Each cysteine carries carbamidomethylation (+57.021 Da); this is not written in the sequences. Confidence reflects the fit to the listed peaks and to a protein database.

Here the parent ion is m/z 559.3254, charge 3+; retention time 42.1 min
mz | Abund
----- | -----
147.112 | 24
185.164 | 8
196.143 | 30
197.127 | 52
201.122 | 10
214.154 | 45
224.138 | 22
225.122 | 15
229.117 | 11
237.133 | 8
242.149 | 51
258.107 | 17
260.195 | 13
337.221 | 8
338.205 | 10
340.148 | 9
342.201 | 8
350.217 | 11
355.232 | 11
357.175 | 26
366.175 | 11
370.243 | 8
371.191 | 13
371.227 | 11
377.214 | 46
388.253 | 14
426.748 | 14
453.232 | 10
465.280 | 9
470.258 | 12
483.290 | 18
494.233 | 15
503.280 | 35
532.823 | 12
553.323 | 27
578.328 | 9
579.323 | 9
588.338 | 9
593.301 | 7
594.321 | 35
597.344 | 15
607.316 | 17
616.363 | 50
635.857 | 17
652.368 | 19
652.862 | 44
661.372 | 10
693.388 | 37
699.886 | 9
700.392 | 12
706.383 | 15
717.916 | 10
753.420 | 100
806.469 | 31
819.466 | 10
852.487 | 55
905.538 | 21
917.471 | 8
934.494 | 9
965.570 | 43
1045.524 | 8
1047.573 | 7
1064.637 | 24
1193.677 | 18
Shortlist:
1) QLLQEVLVHLDQLK: 0.99
PTMs: none
Formula: C76H130N20O22
Calculated monoisotopic mass: 1674.9669 Da
Precursor mass error: -7.4 ppm
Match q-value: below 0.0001
Source protein: Aromatic amino acid hydroxylase (Fjoh_1902, A5FIM7)
Organism: Flavobacterium johnsoniae
Observed mass: 1674.954 Da
Fragment ions: 147.112 = y1 | 260.195 = y2 | 388.253 = y3 | 503.280 = y4 | 616.363 = y5 | 753.420 = y6 | 377.214 = y6++ | 852.487 = y7 | 426.748 = y7++ | 965.570 = y8 | 1064.637 = y9 | 532.823 = y9++ | 1193.677 = y10 | 597.344 = y10++ | 661.372 = y11++ | 717.916 = y12++ | 242.149 = b2 | 355.232 = b3 | 483.290 = b4 | 370.243 = y3-H2O | 371.227 = y3-NH3 | 588.338 = y10-H2O++ | 652.368 = y11-H2O++ | 652.862 = y11-NH3++ | 224.138 = b2-H2O | 225.122 = b2-NH3 | 337.221 = b3-H2O | 338.205 = b3-NH3 | 465.280 = b4-H2O | 594.321 = b5-H2O | 693.388 = b6-H2O | 806.469 = b7-H2O | 905.538 = b8-H2O | 635.857 = b11-H2O++ | 699.886 = b12-H2O++ | 214.154 = a2 | 553.323 = precursor-H2O+++ | 201.122 = int(EV-CO) | 229.117 = int(EV) | 237.133 = int(VH) | 258.107 = int(QE) | 342.201 = int(EVL) | 350.217 = int(LVH) | 357.175 = int(QEV) | 366.175 = int(HLD) | 371.191 = int(LQE) | 470.258 = int(LQEV) | 494.233 = int(HLDQ) | 700.392 = b12-H2O++ isotope

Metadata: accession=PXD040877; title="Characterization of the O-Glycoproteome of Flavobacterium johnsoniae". Sample source (organism): Flavobacterium johnsoniae UW101. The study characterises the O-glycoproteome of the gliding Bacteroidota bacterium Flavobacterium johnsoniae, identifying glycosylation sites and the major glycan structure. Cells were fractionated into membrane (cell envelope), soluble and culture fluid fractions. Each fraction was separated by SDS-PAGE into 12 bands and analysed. Conditions of this sample: strain: UW101; material: soluble fraction; extract: SDS-PAGE gel bands, trypsin digest. Proteolytic enzyme: trypsin. Which instrument? Orbitrap Fusion Lumos.